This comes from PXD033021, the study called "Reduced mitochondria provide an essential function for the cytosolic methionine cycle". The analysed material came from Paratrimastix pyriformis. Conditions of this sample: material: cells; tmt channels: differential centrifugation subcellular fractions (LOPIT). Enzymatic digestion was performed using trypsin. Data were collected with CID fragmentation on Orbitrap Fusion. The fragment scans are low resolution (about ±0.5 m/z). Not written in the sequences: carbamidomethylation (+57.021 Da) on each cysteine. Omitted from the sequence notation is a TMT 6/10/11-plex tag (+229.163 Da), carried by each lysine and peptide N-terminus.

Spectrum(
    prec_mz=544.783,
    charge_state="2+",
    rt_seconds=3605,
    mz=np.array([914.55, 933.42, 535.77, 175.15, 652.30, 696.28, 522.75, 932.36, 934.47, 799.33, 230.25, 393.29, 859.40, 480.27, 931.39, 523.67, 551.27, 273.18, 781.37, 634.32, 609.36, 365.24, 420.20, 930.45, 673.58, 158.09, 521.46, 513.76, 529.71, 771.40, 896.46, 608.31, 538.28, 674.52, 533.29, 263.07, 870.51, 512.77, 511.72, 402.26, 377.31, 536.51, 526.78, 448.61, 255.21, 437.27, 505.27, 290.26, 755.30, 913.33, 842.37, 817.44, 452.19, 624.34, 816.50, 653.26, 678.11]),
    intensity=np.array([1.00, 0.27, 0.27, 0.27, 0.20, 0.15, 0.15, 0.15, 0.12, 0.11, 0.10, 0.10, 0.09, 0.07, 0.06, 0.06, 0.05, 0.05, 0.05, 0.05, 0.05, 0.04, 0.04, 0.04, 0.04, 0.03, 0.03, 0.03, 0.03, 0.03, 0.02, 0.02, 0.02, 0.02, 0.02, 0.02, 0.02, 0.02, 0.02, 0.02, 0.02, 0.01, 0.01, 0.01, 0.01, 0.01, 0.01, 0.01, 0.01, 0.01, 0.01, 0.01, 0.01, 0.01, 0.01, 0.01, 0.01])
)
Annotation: y1 +R = 175.15, y4 +TFD = 538.28, y5 +A = 609.36, y6 +S = 696.28, b1 +Y = 393.29, b2 +S = 480.27, b3 +A = 551.27, b4 +T = 652.30, b5 +F = 799.33, b6 +D = 914.55, y1-NH3 = 158.09, y2-NH3 = 273.18, y3-NH3 = 420.20, b4-H2O = 634.32, b5-H2O = 781.37, b6-H2O = 896.46, a1 = 365.24, a5 = 771.40, parent-H2O^2+ = 535.77, b4 iso1 = 653.26
Call: YSATFDR [very high]
Mods: only the fixed ones | Chemical formula: C46[13C]4H74N11[15N]O15 | Monoisotopic mass: 1087.5501 Da | Matched intensity: 63% | Cleavages seen: 6 of 6 | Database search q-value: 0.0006 | Protein's organism: Paratrimastix pyriformis | Order not shown by the fragments: none